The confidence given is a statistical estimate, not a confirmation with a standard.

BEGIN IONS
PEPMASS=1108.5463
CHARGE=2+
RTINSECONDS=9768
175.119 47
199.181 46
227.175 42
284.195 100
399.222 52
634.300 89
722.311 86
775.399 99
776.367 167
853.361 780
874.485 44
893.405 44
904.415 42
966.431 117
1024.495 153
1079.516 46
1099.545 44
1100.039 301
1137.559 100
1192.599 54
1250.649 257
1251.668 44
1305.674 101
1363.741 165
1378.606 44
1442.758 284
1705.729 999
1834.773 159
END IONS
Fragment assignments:
- y6+, 722.311
- y7+, 853.361
- y8+, 966.431
- y9+, 1079.516
- y10+, 1192.599
- y11+, 1305.674
- y12+, 1442.758
- b9+, 1024.495
- b10+, 1137.559
- b11+, 1250.649
- b12+, 1363.741
- b8-H2O+, 893.405
- parent-H2O++, 1099.545
- parent-NH3++, 1100.039
- int LL-CO, 199.181
- int LL, 227.175
First choice: AMQEEGKHLLIIMNEMNSK
Estimated probability: 90%
Elemental formula: C93H158N26O30S3
Monoisotopic mass: 2215.0799 Da
Precursor mass error: -0.8 ppm
Bonds covered: 7 of 18
Observed mass: 2215.078 Da
Stretches of unproven order: A1-K7, N14-K19

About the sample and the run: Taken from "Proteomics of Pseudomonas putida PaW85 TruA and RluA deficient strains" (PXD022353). Species of origin: Pseudomonas putida KT2440. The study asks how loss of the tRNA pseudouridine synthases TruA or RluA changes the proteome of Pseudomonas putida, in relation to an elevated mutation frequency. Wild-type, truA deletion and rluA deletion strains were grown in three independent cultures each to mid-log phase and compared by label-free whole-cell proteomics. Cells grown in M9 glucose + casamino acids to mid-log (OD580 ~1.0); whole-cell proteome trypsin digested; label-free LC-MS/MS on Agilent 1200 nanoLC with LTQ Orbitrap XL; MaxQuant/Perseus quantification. Recorded for this sample: strain: PaW85 (KT2440 isogenic); material: whole cells; genotype: rluA deletion; medium: M9 glucose + casamino acids; time: mid-log phase. Proteolysis was carried out with trypsin. Instrument: LTQ Orbitrap XL.